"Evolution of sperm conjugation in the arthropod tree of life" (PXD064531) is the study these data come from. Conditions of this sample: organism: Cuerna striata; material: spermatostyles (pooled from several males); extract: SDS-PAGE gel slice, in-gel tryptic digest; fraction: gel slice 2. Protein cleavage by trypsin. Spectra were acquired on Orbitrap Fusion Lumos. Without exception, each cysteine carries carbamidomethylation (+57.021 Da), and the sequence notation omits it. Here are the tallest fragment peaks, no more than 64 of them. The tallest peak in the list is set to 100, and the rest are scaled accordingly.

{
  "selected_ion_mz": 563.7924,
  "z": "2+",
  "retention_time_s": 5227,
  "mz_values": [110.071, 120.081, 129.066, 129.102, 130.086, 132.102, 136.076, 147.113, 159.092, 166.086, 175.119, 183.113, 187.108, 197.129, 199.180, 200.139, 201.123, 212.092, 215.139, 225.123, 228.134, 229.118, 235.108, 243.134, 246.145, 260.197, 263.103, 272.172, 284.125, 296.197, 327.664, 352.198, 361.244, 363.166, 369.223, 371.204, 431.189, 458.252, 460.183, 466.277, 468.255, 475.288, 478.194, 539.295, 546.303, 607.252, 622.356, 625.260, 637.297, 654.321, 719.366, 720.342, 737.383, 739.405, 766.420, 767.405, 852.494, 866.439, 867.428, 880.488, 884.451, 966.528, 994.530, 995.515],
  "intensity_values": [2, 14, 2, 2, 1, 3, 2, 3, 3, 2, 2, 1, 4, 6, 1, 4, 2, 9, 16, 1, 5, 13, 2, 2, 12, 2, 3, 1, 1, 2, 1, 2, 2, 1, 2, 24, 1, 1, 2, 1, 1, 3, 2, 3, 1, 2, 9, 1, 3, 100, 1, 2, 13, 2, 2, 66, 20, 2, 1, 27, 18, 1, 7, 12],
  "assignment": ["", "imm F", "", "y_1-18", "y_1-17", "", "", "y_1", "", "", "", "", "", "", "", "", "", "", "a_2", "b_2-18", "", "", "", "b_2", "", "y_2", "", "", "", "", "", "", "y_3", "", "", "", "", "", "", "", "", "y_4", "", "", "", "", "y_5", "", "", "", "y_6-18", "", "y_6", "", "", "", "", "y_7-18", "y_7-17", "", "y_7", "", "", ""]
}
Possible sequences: {"EIFDFNTLK": 0.99}
Chemical formula: C53H79N11O16; Theoretical neutral mass: 1125.5706 Da; Mass error: -0.3 ppm; Intensity explained: 20%; Backbone bonds with an ion: 7 of 8; Measured neutral mass: 1125.570 Da; Residues the ladder does not order: E1-I2